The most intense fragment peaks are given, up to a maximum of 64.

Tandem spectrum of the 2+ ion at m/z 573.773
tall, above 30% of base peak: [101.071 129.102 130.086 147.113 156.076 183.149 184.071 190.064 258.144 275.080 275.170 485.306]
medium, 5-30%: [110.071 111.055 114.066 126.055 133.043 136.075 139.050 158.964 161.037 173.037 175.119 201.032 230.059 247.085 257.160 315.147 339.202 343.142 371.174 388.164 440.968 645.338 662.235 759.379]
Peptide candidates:
  [Carbamidomethyl]-C[Carbamidomethyl]GINC[Carbamidomethyl]PIQK 75%
  anything else 25%
Neutral mass: 1145.531 Da
Peak annotations:
147.113: y1
275.170: y2
485.306: y4
645.338: y5
759.379: y6
275.080: b2
388.164: b3
662.235: b5
129.102: y1-H2O
130.086: y1-NH3
257.160: y2-H2O
258.144: y2-NH3
190.064: a1
247.085: a2
339.202: internal PIQ
371.174: internal C[Carbamidomethyl]PI
101.071: immonium Q
133.043: immonium C(cam)

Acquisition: The sample comes from Rattus norvegicus. The study defines the protein composition of scent marks deposited by female rats and compares it with voided urine and clitoral gland extracts to identify the tissue origin of scent proteins. Samples come from Brown Norway and Wistar Han laboratory females and from wild-caught females, and were analysed by label-free quantitative proteomics. Experimental condition: method: nanoLC-MS/MS, data-dependent acquisition, label-free. Peptides were generated by digestion with trypsin.